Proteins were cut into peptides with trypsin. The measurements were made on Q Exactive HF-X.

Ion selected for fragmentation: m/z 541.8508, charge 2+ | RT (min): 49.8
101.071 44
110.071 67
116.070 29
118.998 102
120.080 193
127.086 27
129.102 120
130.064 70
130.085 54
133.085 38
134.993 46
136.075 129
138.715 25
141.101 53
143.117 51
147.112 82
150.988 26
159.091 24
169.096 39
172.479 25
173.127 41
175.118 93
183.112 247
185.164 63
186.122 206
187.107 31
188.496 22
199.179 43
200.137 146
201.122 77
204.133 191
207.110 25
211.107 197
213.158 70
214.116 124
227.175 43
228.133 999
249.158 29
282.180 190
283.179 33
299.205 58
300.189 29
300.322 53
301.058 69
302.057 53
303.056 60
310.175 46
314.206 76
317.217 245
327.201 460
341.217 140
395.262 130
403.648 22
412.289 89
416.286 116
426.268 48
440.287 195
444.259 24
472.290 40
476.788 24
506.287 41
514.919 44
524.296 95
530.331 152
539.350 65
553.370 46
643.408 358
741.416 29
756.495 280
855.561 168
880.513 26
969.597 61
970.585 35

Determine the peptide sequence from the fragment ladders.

The precursor appears at m/z 541.8508 with charge 2+; its neutral mass is 1081.687 Da.

The y ladder begins at 19.018 (water plus a proton) and is read from the C-terminus:
y1 147.112: +128.094 = K
y2 204.133: +57.021 = G
y3 317.217: +113.084 = L/I
y4 416.286: +99.069 = V
y5 530.331: +114.045 = N
y6 643.408: +113.077 = L/I
y7 756.495: +113.087 = L/I
y8 855.561: +99.066 = V
y9 969.597: +114.036 = N
Delta (MH+ - last y): 113.10 = L/I

Reading from the N-terminal end, the b series starts at a proton (1.007):
b2 228.133: +227.126 = perhaps A + R, or L/I + N, or Q + V (order unknown)
b3 327.201: +99.068 = V
b4 440.287: +113.086 = L/I
b5 553.370: +113.083 = L/I

Match = LNVLINVLGK, mass (calc.) = 1081.686 Da. The masses do not tell L from I, so that choice is not read from the ladders.

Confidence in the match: 99%
Peak annotations: 129.102 [y1-H2O]; 130.085 [y1-NH3]; 147.112 [y1]; 185.164 [internal VL-CO]; 186.122 [y2-H2O]; 187.107 [y2-NH3]; 199.179 [internal LI-CO]; 200.137 [a2]; 204.133 [y2]; 211.107 [b2-NH3]; 213.158 [internal VL]; 214.116 [internal NV]; 227.175 [internal LI]; 228.133 [b2]; 299.205 [a3]; 300.189 [y3-NH3]; 310.175 [b3-NH3]; 317.217 [y3]; 327.201 [b3]; 341.217 [internal LIN]; 412.289 [a4]; 416.286 [y4]; 440.287 [b4]; 476.788 [y9-NH3²⁺]; 530.331 [y5]; 553.370 [b5]; 643.408 [y6]; 756.495 [y7]; 855.561 [y8]; 969.597 [y9]